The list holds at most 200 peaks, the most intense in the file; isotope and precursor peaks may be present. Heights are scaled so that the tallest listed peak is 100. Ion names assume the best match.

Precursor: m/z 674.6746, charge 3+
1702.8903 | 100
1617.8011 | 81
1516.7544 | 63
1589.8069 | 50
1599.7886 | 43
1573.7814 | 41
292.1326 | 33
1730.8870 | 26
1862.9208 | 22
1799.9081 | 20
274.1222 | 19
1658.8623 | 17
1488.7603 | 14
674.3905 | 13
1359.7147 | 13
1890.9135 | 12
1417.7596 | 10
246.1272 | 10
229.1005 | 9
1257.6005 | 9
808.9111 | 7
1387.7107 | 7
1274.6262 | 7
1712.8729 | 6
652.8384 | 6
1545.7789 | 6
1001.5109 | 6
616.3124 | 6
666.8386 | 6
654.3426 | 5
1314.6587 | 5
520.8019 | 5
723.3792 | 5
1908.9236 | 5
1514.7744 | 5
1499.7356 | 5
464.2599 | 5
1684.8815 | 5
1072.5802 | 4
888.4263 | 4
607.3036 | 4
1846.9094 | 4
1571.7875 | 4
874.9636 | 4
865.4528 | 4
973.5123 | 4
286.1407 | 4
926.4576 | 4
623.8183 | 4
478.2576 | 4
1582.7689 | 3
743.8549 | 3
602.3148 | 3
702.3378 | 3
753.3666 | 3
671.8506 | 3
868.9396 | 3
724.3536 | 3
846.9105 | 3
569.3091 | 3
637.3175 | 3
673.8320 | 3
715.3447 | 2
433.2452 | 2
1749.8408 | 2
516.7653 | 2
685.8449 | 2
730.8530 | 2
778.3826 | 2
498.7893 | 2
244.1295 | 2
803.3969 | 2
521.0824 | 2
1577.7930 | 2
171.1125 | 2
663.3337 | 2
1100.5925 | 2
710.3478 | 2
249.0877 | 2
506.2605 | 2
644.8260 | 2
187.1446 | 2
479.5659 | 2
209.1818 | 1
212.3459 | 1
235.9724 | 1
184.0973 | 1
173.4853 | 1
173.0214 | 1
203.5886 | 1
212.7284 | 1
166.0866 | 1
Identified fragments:
171.1125  b(2)
274.1222  y(2)-H2O
286.1407  b(3)
292.1326  y(2)
506.2605  y(4)
516.7653  b(9)++
602.3148  y(10)++
671.8506  y(11)-NH3++
685.8449  b(12)-NH3++
868.9396  y(14)++
926.4576  y(15)++
1257.6005  b(11)-NH3
1274.6262  b(11)
1359.7147  y(11)
1387.7107  b(12)
1488.7603  a(13)
1499.7356  b(13)-NH3
1516.7544  b(13)
1589.8069  a(14)
1599.7886  b(14)-H2O
1617.8011  b(14)
1702.8903  a(15)
1712.8729  b(15)-H2O
1730.8870  b(15)
1862.9208  a(16)
1890.9135  b(16)
1908.9236  y(16)
Top hit: LGDYVDRGRQNIETIC[+57.0215]L
Conf.: 99%
Formula: C85H140N26O29S | Precursor error: +1.0 ppm | Matched intensity: 64% | Bond coverage: 12 of 16 | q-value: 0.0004 | Observed mass: 2021.002 Da | Residues whose order the peaks leave open: Y4-D6, G8-R9, Q10-N11

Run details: Sample species: Caenorhabditis elegans. Conditions of this sample: strain: syp-4::ha(ie29); gfp::cosa-1(meIs8); genotype: HA-tagged SYP-4, GFP-tagged COSA-1; material: meiotic nuclei from germline; time: young adult (48 hours after L1); medium: peptone-enriched nematode growth medium with E. coli OP50; treatment: bait: anti-HA antibody (SYP-4::HA); extract: anti-HA immunoprecipitation, in-gel digestion. The digestion used chymotrypsin.